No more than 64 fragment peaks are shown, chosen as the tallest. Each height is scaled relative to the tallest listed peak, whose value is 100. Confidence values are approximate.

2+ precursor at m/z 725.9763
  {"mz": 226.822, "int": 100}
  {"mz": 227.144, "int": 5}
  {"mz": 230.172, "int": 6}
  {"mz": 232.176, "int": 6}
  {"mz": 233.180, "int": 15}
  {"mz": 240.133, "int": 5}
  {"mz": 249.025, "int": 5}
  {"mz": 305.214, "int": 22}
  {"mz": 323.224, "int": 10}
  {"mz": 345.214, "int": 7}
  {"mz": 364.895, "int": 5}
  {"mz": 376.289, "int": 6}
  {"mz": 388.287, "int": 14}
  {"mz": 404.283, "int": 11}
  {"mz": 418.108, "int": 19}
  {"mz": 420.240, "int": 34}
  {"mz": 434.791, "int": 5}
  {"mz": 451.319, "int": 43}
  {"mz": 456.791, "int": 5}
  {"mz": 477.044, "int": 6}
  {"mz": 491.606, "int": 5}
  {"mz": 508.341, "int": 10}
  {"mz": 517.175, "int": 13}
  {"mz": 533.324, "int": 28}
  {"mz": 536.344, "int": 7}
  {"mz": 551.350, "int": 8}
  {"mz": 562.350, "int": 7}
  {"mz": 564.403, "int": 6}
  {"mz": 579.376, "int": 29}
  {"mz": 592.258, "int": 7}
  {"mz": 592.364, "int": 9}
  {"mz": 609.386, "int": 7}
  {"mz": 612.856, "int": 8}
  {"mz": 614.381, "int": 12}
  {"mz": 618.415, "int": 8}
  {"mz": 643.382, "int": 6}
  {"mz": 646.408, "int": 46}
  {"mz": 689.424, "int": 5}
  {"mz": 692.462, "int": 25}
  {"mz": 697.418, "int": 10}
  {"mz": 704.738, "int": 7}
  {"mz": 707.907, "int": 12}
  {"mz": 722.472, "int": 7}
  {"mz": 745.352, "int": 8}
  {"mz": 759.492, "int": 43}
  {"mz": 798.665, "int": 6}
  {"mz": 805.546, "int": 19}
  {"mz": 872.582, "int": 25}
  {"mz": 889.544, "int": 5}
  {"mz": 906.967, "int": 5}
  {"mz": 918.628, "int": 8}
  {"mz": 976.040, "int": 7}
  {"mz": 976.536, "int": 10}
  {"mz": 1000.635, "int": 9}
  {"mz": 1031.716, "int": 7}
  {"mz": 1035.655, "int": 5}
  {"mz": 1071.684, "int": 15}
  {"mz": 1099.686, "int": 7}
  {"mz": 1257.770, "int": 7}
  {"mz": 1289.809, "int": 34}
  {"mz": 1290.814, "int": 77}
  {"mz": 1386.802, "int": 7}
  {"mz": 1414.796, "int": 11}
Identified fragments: {"451.319": "y1", "579.376": "y2", "692.462": "y3", "805.546": "y4", "918.628": "y5", "1031.716": "y6", "420.240": "b1", "533.324": "b2", "646.408": "b3", "759.492": "b4", "872.582": "b5", "1000.635": "b6", "562.350": "y2-NH3", "618.415": "a3", "305.214": "tag ion"}
Likeliest peptide: [TMTpro]-DIILIQK[TMTpro] [more likely than not]; or [TMTpro]-DLLLLQK[TMTpro] [less likely]
Observed mass: 1449.938 Da

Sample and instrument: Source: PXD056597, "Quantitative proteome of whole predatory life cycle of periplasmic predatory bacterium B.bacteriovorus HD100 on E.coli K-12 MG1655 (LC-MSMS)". Material from Bdellovibrio bacteriovorus HD100 was analysed. Recorded for this sample: strain: HD100 and K-12 MG1655; material: cell pellet; genotype: wild type; medium: Ca/HEPES buffer. The peptides result from digestion with trypsin. What were the spectra measured on? Orbitrap Fusion Lumos.